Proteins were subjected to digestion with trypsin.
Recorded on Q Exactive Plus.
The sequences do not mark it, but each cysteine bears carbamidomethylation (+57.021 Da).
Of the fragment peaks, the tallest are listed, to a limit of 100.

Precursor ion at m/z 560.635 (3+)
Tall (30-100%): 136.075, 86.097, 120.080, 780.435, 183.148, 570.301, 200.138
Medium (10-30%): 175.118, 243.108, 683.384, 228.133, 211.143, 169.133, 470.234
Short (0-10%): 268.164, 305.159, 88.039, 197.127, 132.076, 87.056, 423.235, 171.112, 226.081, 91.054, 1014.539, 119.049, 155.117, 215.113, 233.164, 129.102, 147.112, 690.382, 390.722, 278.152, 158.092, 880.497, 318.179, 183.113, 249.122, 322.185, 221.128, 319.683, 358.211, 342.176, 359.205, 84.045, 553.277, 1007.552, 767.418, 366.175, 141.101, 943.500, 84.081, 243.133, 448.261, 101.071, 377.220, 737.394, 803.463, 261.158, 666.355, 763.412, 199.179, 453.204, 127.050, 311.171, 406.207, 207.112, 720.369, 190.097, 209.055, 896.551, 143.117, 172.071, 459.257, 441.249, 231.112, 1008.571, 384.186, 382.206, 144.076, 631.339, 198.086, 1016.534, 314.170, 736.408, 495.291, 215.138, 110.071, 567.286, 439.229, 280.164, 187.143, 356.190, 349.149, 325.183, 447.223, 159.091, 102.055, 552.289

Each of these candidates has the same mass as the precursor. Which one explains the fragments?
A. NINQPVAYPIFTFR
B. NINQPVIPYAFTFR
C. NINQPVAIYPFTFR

A, that is, NINQPVAYPIFTFR.

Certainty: almost certain
Identified fragments: 84.045 -> Imm-Q-NH3; 86.097 -> Imm-L/I; 87.056 -> a1+; 101.071 -> Imm-Q; 120.080 -> Imm-F; 136.075 -> Imm-Y; 143.117 -> internal VA-CO; 158.092 -> y1-NH3+; 169.133 -> internal PV-CO; 171.112 -> internal VA; 175.118 -> y1+; 183.148 -> internal PI-CO; 197.127 -> internal PV; 200.138 -> a2+; 211.143 -> internal PI; 215.113 -> internal NQ-CO; 221.128 -> internal FT-CO; 228.133 -> b2+; 231.112 -> internal FT-H2O; 233.164 -> internal IF-CO; 243.108 -> internal NQ; 249.122 -> internal FT; 261.158 -> internal IF; 268.164 -> internal PVA; 305.159 -> y2-NH3+; 322.185 -> y2+; 342.176 -> b3+; 356.190 -> internal INQ; 358.211 -> internal PIF; 382.206 -> y6-NH3++; 390.722 -> y6++; 406.207 -> y3-NH3+; 423.235 -> y3+; 439.229 -> internal NQPV; 453.204 -> b4-NH3+; 459.257 -> internal PIFT; 470.234 -> b4+; 552.289 -> y4-H2O+; 553.277 -> y4-NH3+; 567.286 -> b5+; 570.301 -> y4+; 666.355 -> b6+; 683.384 -> y5+; 720.369 -> b7-NH3+; 737.394 -> b7+; 763.412 -> y6-NH3+; 780.435 -> y6+; 943.500 -> y7+; 1014.539 -> y8+